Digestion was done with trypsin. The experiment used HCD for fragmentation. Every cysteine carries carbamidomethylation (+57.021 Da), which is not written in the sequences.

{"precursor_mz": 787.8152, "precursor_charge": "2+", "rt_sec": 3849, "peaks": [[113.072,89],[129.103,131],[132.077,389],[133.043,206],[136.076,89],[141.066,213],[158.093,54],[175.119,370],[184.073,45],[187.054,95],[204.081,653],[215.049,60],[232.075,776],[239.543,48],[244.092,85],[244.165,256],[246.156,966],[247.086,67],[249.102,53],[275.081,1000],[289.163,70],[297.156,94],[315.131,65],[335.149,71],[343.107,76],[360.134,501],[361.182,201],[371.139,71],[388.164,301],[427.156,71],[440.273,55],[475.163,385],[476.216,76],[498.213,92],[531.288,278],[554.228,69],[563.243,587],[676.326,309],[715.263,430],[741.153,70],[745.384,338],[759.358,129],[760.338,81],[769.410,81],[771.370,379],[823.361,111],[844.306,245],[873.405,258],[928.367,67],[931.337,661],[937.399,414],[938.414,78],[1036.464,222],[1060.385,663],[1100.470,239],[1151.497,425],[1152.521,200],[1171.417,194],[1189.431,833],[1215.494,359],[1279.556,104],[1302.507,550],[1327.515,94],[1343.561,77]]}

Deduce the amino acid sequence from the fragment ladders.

A neutral mass of 1573.616 Da follows from the precursor at m/z 787.8152 with charge 2+.

y ladder, starting at 19.018 for water plus a proton, read from the C-terminus:
y1 175.119: +156.101 = R
y2 246.156: +71.037 = A
y3 361.182: +115.026 = D
y5 563.243: +202.061 = a mass that would fit A + M, or D + S
y6 676.326: +113.083 = L/I
y7 823.361: +147.035 = M(+15.99)
y8 937.399: +114.038 = N
y9 1100.470: +163.071 = Y
y10 1215.494: +115.024 = D
y11 1343.561: +128.067 = Q
Mass difference, last y ion to MH+: 231.06 = a mass that would fit A + C(+57.02)

b fragments, read from the N-terminus, starting with one proton (1.007):
b2 232.075: +231.068 = a mass that would fit A + C(+57.02)
b3 360.134: +128.059 = Q
b4 475.163: +115.029 = D

Partial sequence: [gap 231.068]QDYNM[Oxidation]L[gap 202.061]DAR. L stands for leucine or isoleucine, which have the same mass.

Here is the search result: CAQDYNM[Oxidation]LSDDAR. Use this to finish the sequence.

C[Carbamidomethyl]A weighs 231.068, for the gap of 231.068.
SD weighs 202.059, for the gap of 202.061.
The whole peptide comes to 1573.614 Da, against 1573.616 measured.

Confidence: 0.99
Fragment ions:
175.12  y1
246.16  y2
361.18  y3
563.24  y5
676.33  y6
823.36  y7
937.40  y8
1100.47  y9
1215.49  y10
1343.56  y11
232.08  b2
360.13  b3
475.16  b4
158.09  y1-NH3
759.36  y7-CH4SO
873.41  y8-CH4SO
1036.46  y9-CH4SO
1151.50  y10-CH4SO
1279.56  y11-CH4SO
343.11  b3-NH3
133.04  a1
204.08  a2
315.13  AQD internal
136.08  immonium Y